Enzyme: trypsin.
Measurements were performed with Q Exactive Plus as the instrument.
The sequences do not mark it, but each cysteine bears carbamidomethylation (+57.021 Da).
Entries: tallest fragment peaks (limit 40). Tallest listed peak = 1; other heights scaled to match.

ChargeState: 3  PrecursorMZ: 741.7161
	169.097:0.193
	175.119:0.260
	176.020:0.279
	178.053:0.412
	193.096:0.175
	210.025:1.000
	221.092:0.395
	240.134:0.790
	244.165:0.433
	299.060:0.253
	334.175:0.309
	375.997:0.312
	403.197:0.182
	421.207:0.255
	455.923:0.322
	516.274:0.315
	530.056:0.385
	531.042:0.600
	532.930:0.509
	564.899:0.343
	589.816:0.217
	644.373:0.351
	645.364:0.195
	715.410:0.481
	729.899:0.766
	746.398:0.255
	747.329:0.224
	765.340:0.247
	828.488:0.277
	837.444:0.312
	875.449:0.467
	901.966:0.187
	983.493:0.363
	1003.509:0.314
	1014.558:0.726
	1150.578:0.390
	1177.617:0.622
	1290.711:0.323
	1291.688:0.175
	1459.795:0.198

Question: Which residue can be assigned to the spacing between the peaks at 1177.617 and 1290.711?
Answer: Observed difference: 113.094. Matching residue: leucine or isoleucine (L/I). Residue mass: 113.084.

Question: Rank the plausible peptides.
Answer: EKYETNPALYGELAKGQSPK (prob. 99%)

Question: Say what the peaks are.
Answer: y2 at 244.165 | y5 at 516.274 | y6 at 644.373 | y7 at 715.410 | y8 at 828.488 | y10 at 1014.558 | y11 at 1177.617 | y12 at 1290.711 | y14(2+) at 729.899 | y16(2+) at 837.444 | y17(2+) at 901.966 | y18(2+) at 983.493 | b3 at 421.207 | b6 at 765.340 | b2-H2O at 240.134 | b3-H2O at 403.197 | b6-H2O at 747.329 | internal-PA at 169.097
Likely interfering peptide: GYLFQETLSSNPK [z=2] - b2 at 221.092 | b3 at 334.175 | y7 at 746.398 | y8 at 875.449 | y9 at 1003.509 | y10 at 1150.578